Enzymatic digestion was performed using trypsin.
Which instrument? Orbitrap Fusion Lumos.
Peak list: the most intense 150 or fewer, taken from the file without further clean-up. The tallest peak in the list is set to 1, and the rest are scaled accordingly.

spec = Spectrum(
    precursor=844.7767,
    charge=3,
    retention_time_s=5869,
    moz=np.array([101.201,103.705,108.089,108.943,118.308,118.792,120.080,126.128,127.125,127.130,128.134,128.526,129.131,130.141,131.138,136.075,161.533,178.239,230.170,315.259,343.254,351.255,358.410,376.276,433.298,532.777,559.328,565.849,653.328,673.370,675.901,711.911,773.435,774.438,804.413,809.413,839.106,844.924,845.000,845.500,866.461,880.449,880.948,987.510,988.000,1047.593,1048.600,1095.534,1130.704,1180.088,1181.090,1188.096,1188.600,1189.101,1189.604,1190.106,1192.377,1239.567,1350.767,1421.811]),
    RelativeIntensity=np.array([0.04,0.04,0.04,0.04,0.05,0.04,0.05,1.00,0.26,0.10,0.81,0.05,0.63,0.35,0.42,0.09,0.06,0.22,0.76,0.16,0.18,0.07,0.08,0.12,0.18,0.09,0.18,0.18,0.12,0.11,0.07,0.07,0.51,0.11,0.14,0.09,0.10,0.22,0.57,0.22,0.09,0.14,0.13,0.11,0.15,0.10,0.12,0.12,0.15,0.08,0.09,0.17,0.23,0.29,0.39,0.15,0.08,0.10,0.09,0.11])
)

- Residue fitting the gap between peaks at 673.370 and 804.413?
  The two peaks differ by 131.043; this matches methionine (M), residue mass 131.040.

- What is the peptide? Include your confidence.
  * (+229.16)-ITDNMFC(+57.02)AGYK(+229.16)PNEGK(+229.16): 99%

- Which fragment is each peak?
  120.080 (Imm-F); 126.128 (reporter); 127.125 (reporter); 127.130 (reporter); 128.134 (reporter); 129.131 (reporter); 130.141 (reporter); 131.138 (reporter); 136.075 (Imm-Y); 230.170 (cleaved tag); 315.259 (a1); 343.254 (b1); 376.276 (y1); 433.298 (y2); 559.328 (b3); 565.849 (y6++); 673.370 (b4); 675.901 (y8++); 773.435 (y5); 774.438 (y5 iso1); 804.413 (b5); 839.106 (precursor-NH3+++); 880.449 (b11++); 880.948 (b11++ iso1); 987.510 (y13++); 1095.534 (y15++); 1130.704 (y6); 1239.567 (b9); 1350.767 (y8); 1421.811 (y9)

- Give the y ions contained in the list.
  y1, y2, y5, y6, y8, y9, y13 and y15.

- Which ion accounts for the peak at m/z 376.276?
  You are looking at y1 at m/z 376.276, which corresponds to the last residue (K), charge 1+.

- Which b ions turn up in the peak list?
  b1, b3, b4, b5, b9 and b11.